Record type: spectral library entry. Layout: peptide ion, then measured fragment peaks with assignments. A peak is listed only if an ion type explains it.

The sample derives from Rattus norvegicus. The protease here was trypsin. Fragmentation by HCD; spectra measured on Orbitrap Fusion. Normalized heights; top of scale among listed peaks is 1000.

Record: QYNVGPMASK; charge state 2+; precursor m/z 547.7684
127.087 18 int. GP-CO
129.102 80 y1-H2O
130.087 42 y1-NH3
136.076 98 immonium Y
147.113 98 y1
155.082 15 int. GP
186.124 64 int. NV-CO
214.119 21 int. NV
216.134 38 y2-H2O
229.101 17 int. PM
234.145 235 y2
264.134 272 a2
274.119 100 b2-H2O
275.102 150 b2-NH3
278.114 27 int. YN
286.121 34 int. GPM
287.171 15 y3-H2O
292.128 75 b2
300.137 27 int. PMA
305.182 184 y3
357.156 41 int. GPMA
387.171 21 int. PMAS
388.160 93 b3-H2O
389.145 490 b3-NH3
393.693 15 y8-NH3++
406.170 51 b3
436.220 23 y4
487.228 65 b4-H2O
488.214 54 b4-NH3
505.238 12 b4
515.264 17 y5-H2O
533.274 249 y5
538.763 642 p-H2O++
544.251 76 b5-H2O
545.240 39 b5-NH3
572.290 52 y6-H2O
590.296 1000 y6
641.304 12 b6-H2O
642.287 14 b6-NH3
689.363 220 y7
772.344 85 b7-H2O
786.377 59 y8-NH3
803.407 408 y8
843.381 73 b8-H2O
930.411 24 b9-H2O
948.426 11 b9
949.444 11 y9-NH3
966.468 82 y9
Assignment confidence: almost certain

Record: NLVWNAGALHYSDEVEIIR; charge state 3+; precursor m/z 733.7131
136.077 79 immonium Y
159.092 84 immonium W
200.139 1000 a2
228.134 574 b2
301.129 99 int. WN
327.201 331 b3
630.812 168 y10++
687.358 92 y11++
751.386 152 y13++
751.890 153 y13++ 13C
786.905 210 y14++
843.932 204 y15++
928.453 169 y16-NH3++
936.963 796 y16++
960.499 193 y8
986.499 426 y17++
986.999 571 y17++ 13C
1123.569 402 y9
1260.620 363 y10
1373.723 114 y11
Assignment confidence: almost certain

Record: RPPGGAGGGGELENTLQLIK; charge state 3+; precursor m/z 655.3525
129.102 112 y1-H2O
130.086 138 y1-NH3
147.114 356 y1
215.139 103 int. TL
243.133 139 int. EL
244.091 65 int. EN
260.197 118 y2
325.670 78 b8++
373.282 169 y3
382.692 74 b10++
447.213 188 b11++
501.339 149 y4
503.755 123 b12++
568.273 124 b13++
614.421 116 y5
650.336 76 b8
666.814 132 b15-H2O++
675.821 73 b15++
707.360 115 b9
715.474 138 y6
723.364 109 b16-H2O++
764.381 283 b10
812.483 109 y7-NH3
829.516 356 y7
865.422 102 a11
893.420 1000 b11
940.537 139 y8-H2O
941.532 157 y8-NH3
958.556 371 y8
1006.498 211 b12
1071.636 90 y9
Assignment confidence: highly likely

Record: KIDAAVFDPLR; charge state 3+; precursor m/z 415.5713
120.081 715 immonium F
143.082 97 int. AA
175.119 219 y1
193.131 162 y3++
213.088 134 int. DP
235.108 68 int. FD-CO
263.104 87 int. FD
288.205 69 y2
326.172 60 int. DPL
367.249 47 y3-H2O
385.256 1000 y3
428.248 88 b4
471.291 89 a5
499.289 323 b5
500.286 282 y4
570.360 65 a6
598.355 233 b6
647.354 222 y5
746.422 53 y6
Assignment confidence: almost certain

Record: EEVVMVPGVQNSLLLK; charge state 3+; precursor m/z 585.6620
127.087 35 int. PG-CO
129.102 104 y1-H2O
130.086 106 y1-NH3
147.113 218 y1
155.081 196 int. PG
171.150 28 int. VV-CO
199.144 67 int. VV
201.124 25 int. SL
229.118 34 int. EV
231.095 48 a2
241.081 60 b2-H2O
242.187 23 y2-H2O
254.149 115 int. VPG
259.092 174 b2
260.197 157 y2
314.209 20 int. SLL
315.167 56 int. NSL
328.187 33 int. EVV
330.186 93 int. VVM
340.149 157 b3-H2O
358.160 247 b3
373.281 99 y3
382.209 104 int. PGVQ
385.191 27 int. MVPG
399.248 54 y7-H2O++
408.254 33 y7++
428.250 38 int. NSLL
439.218 263 b4-H2O
443.225 24 int. QNSL
457.229 258 b4
459.228 54 int. EVVM
486.366 44 y4
496.249 46 int. PGVQN
526.313 94 y10-NH3++
534.824 1000 y10++
560.275 79 a5
570.258 148 b5-H2O
573.397 91 y5
588.270 339 b5
659.346 29 a6
687.331 97 b6
797.489 39 y7-H2O
798.473 185 y7-NH3
815.498 382 y7
841.416 37 b8
914.569 62 y8
971.588 250 y9
1051.619 41 y10-NH3
1068.640 386 y10
Assignment confidence: almost certain